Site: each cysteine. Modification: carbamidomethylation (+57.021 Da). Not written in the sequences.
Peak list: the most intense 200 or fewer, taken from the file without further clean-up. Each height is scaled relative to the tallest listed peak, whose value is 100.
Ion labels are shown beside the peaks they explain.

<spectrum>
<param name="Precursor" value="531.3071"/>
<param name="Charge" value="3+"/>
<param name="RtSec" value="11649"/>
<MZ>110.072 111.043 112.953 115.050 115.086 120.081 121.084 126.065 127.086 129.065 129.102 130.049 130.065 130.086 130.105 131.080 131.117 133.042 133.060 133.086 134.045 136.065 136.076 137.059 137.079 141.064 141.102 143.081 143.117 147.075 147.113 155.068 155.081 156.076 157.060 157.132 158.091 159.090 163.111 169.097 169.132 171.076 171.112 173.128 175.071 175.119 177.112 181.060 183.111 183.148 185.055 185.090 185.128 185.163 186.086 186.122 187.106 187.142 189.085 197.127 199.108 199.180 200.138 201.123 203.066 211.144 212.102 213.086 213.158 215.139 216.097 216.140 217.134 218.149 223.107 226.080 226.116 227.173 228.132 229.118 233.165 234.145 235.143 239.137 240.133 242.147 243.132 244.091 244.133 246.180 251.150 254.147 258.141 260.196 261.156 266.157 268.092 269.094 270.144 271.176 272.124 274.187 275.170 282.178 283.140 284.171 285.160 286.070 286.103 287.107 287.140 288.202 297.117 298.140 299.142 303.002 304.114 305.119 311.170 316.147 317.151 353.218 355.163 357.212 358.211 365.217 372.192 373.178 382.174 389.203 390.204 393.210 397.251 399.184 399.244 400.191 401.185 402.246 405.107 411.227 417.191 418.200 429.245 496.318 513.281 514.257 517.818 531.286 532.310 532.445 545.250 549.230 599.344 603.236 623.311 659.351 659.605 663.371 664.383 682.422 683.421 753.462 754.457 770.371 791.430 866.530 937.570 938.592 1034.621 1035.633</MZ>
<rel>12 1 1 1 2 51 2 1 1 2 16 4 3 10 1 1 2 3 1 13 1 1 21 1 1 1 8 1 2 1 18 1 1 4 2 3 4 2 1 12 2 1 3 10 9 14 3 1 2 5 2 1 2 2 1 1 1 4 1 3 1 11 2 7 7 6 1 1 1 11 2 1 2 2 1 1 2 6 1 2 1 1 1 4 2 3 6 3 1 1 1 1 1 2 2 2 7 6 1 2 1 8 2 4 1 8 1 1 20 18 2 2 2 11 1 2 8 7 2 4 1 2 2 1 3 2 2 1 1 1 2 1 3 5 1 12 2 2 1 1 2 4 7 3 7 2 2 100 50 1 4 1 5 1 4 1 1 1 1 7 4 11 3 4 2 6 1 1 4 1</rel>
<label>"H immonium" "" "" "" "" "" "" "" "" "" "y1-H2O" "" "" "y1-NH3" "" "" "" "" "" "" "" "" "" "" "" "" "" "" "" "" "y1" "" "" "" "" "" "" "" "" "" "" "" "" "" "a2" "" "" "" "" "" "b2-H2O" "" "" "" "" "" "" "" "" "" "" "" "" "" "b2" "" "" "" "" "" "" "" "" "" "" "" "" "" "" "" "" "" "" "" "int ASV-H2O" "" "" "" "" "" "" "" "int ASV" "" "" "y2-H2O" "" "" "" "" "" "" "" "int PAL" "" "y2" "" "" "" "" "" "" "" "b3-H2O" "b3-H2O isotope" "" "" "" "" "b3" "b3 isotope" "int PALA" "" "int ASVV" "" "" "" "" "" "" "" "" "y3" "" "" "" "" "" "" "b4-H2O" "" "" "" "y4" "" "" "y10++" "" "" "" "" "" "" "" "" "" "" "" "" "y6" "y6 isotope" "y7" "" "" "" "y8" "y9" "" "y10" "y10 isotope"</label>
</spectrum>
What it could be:
* DSLLEPALASVVIHK, near certain
PTMs: none; Molecular formula: C72H122N18O22; Theoretical neutral mass: 1590.8981 Da; Precursor mass error: +0.9 ppm; Intensity explained: 20%; Backbone bonds with an ion: 11 of 14; Protein's organism: Homo sapiens; Measured neutral mass: 1590.899 Da

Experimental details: organism=Homo sapiens. Sample conditions: material: cell line; strain: JHOS2. Digestion of the proteins employed trypsin. These are HCD spectra.